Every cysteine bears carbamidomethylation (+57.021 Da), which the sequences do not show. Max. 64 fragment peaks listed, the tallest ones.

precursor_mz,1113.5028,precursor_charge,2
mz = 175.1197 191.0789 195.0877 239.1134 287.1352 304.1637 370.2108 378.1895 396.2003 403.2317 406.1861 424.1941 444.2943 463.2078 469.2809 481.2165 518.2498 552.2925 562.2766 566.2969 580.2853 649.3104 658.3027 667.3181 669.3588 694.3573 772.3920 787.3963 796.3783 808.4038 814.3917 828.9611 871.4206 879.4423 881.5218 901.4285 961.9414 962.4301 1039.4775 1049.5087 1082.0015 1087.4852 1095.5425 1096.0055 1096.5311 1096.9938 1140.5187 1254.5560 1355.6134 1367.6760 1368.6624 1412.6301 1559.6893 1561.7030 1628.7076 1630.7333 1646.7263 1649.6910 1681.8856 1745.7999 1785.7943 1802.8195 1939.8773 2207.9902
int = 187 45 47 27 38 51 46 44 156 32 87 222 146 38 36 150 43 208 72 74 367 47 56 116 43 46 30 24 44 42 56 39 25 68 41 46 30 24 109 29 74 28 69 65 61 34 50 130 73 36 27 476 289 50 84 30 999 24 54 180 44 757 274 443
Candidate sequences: {"GAGTHGVSFGTNTCANQYVER": 0.99}
Monoisotopic mass: 2224.9920 Da | Mass error: -0.4 ppm | Share of listed intensity explained: 77% | Observed mass: 2224.991 Da | Order taken from the database: G1-T4
Peak annotations:
mz,ion
1646.73,y14
1802.82,y16
1412.63,y12
580.29,b7
1559.69,y13
1939.88,y17
424.19,b5
552.29,a7
175.12,y1
1745.80,y15
396.20,a5
481.22,b6
1254.56,y10
667.32,b8
1039.48,y8
406.19,b5-H2O
1628.71,y14-H2O
566.30,y4
1355.61,y11
562.28,b7-H2O
879.44,y7
814.39,b9
304.16,y2
1140.52,y9
195.09,internal HG
649.31,b8-H2O
694.36,y5
1785.79,y16-NH3
796.38,b9-H2O
808.40,y6
287.14,b4
463.21,b6-H2O
403.23,y3
961.94,b19^2
239.11,internal TH
871.42,b10

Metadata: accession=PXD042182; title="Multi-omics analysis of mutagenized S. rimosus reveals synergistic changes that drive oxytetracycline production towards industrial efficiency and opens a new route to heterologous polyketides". Organism: Streptomyces rimosus subsp. rimosus. The proteins were cleaved with trypsin. Spectrometer: Q Exactive HF. Fragment peaks have been charge-reduced to 1+ wherever their charge could be determined.